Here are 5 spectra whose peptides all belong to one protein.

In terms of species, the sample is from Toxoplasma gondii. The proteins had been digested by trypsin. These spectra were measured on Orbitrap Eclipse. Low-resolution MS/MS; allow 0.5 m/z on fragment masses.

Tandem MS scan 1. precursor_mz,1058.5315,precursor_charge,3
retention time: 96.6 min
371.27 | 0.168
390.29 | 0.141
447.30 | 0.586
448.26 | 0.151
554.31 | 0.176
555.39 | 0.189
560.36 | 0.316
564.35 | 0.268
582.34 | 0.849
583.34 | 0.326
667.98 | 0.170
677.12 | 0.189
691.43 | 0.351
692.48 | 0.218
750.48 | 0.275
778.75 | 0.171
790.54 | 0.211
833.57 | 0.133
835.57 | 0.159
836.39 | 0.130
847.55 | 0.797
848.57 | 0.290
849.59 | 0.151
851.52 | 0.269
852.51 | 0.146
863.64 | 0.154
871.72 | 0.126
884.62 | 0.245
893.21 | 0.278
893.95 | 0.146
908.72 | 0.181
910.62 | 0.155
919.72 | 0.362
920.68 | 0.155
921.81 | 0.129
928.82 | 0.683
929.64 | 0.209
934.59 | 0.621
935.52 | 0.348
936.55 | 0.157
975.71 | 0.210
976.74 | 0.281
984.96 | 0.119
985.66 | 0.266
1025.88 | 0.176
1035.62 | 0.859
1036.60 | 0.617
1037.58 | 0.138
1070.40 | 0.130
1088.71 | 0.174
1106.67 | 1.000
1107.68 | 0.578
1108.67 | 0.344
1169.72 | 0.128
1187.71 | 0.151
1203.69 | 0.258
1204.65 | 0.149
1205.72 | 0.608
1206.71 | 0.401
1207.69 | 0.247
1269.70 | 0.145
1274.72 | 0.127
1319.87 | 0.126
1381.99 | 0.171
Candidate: HETTLPATGPYTTADLDALVATSGVMIGTNR
Probability: 99%
Marked peaks:
390.29: y3
447.30: y4
448.26: y4 isotope
560.36: y5
564.35: b5-H2O
582.34: b5
583.34: b5 isotope
691.43: y6
750.48: b7
790.54: y7
833.57: b8-H2O
835.57: b16^2
847.55: y8
848.57: y8 isotope
851.52: b8
852.51: b8 isotope
893.21: b17^2
919.72: b18-H2O^2
928.82: b18^2
934.59: y9
935.52: y9 isotope
984.96: b19^2
1035.62: y10
1036.60: y10 isotope
1070.40: b21^2
1106.67: y11
1107.68: y11 isotope
1187.71: y12-H2O
1205.72: y12
1206.71: y12 isotope
1269.70: b12

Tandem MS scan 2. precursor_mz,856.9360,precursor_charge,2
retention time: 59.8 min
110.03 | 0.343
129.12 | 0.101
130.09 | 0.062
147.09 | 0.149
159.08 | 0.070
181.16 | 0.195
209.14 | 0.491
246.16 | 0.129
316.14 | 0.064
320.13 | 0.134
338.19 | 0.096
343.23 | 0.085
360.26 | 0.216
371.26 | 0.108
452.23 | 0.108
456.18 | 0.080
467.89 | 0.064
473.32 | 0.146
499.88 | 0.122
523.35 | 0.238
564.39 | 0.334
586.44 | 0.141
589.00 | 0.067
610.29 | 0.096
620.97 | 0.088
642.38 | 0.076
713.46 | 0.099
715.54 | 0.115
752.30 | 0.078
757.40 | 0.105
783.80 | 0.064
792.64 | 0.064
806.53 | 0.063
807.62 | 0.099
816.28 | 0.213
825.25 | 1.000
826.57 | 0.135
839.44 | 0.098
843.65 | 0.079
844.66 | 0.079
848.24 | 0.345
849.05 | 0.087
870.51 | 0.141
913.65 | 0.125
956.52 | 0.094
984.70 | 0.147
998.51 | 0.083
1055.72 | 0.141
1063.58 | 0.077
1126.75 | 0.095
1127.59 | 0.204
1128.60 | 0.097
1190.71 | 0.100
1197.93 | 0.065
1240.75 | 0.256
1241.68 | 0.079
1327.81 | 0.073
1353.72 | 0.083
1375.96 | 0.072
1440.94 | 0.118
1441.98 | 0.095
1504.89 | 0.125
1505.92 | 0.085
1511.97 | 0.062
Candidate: HAENASM(+15.99)LQELLNVK
Probability: 99%
Marked peaks:
129.12: y1-H2O
147.09: y1
181.16: a2
209.14: b2
246.16: y2
320.13: b3-H2O
338.19: b3
343.23: y3-NH3
360.26: y3
452.23: b4
456.18: y4-NH3
473.32: y4
499.88: b9^2
523.35: b5
564.39: b10^2
586.44: y5
610.29: b6
620.97: b11^2
715.54: y6
757.40: b7
826.57: y7-NH3
843.65: y7
848.24: prec-H2O^2
870.51: b8
956.52: y8
998.51: b9
1127.59: b10
1128.60: b10 isotope
1190.71: y10
1240.75: b11
1241.68: b11 isotope
1353.72: b12
1375.96: y12
1504.89: y13
1505.92: y13 isotope

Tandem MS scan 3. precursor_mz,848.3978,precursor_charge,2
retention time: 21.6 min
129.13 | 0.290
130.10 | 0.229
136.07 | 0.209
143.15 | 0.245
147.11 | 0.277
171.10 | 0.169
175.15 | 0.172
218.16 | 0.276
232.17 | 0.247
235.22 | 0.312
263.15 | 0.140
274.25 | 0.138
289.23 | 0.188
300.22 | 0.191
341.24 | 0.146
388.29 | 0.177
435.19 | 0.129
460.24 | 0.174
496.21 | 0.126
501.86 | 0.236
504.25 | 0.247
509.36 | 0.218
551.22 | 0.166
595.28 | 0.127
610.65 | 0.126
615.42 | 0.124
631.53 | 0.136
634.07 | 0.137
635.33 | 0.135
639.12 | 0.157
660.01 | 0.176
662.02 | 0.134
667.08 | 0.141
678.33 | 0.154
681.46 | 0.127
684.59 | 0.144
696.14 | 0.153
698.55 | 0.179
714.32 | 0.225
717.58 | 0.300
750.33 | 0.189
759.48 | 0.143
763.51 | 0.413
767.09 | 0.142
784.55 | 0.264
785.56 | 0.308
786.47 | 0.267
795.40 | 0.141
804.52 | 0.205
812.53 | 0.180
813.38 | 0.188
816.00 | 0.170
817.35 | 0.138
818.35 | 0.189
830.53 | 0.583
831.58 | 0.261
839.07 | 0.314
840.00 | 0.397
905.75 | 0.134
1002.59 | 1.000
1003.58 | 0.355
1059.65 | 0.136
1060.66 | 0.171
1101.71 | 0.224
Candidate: YVDGC(+57.02)VPC(+57.02)KNDVAAK
Probability: 99%
Marked peaks:
129.13: y1-H2O
147.11: y1
218.16: y2
235.22: a2
263.15: b2
289.23: y3
388.29: y4
435.19: b4
501.86: y9^2
595.28: b5
631.53: y11^2
660.01: y12^2
717.58: y13^2
839.07: prec-H2O^2
1002.59: y9
1003.58: y9 isotope
1101.71: y10

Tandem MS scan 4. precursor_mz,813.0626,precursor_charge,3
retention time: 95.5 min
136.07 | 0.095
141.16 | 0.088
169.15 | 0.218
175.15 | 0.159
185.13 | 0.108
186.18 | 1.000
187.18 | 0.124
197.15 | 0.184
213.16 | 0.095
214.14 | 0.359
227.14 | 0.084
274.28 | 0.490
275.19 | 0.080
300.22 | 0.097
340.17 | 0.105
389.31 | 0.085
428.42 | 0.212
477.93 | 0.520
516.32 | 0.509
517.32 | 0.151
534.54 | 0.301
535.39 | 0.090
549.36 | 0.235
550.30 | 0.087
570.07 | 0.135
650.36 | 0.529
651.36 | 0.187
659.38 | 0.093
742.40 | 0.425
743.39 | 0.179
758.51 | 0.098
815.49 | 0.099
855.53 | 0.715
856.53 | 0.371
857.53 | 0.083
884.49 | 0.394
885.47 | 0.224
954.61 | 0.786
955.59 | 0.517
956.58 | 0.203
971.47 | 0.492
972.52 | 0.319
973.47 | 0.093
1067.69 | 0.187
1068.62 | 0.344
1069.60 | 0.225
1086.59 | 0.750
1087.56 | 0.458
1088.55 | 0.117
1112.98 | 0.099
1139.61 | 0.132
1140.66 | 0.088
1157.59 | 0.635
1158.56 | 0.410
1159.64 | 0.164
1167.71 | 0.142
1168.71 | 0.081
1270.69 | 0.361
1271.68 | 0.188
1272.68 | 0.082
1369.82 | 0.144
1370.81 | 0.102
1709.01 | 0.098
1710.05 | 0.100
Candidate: NVPVFGDPEIVLADSAYTC(+57.02)DVR
Probability: 99%
Marked peaks:
136.07: Y immonium
175.15: y1
186.18: a2
197.15: b2-NH3
214.14: b2
274.28: y2
389.31: y3
549.36: y4
550.30: y4 isotope
650.36: y5
651.36: y5 isotope
884.49: y7
885.47: y7 isotope
971.47: y8
972.52: y8 isotope
1068.62: b10
1069.60: b10 isotope
1086.59: y9
1087.56: y9 isotope
1112.98: y20^2
1139.61: y10-H2O
1140.66: y10-H2O isotope
1157.59: y10
1158.56: y10 isotope
1167.71: b11
1168.71: b11 isotope
1270.69: y11
1271.68: y11 isotope
1369.82: y12
1370.81: y12 isotope
1709.01: y15
1710.05: y15 isotope

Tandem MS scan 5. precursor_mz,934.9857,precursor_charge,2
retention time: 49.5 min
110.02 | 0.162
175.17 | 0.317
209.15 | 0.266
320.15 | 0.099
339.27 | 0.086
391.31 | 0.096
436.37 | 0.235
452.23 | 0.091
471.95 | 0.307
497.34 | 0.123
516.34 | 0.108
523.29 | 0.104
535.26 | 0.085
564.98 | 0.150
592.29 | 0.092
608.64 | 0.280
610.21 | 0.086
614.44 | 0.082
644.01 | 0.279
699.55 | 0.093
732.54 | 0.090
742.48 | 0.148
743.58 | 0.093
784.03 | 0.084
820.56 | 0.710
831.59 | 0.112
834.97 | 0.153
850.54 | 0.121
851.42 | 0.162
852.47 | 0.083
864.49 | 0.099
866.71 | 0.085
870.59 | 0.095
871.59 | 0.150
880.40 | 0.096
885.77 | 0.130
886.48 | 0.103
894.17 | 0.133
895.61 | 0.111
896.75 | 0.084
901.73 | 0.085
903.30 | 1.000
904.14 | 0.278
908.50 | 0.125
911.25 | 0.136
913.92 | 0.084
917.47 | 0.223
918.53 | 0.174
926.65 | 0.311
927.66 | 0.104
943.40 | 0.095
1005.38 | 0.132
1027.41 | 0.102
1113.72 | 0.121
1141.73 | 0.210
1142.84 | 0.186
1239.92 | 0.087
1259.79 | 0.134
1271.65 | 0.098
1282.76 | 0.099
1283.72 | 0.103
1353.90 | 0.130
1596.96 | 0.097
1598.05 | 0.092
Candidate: HAENASM(+15.99)LQELLNVKR
Probability: 99%
Marked peaks:
175.17: y1
209.15: b2
320.15: b3-H2O
452.23: b4
516.34: y4
523.29: b5
592.29: b6-H2O
610.21: b6
742.48: y6
743.58: y6 isotope
784.03: b14^2
866.71: y15^2
871.59: y7
1259.79: y10

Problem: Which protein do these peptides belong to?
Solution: Uncharacterized protein (TGME49_274120, S8GJQ7).

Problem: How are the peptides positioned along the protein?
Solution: HAENASMLQELLNVK (101-115), HAENASMLQELLNVKR (101-116), HETTLPATGPYTTADLDALVATSGVMIGTNR (296-326), NVPVFGDPEIVLADSAYTCDVR (370-391), YVDGCVPCKNDVAAK (492-506).

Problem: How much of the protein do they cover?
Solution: They account for 84 of the protein's 674 residues (12%).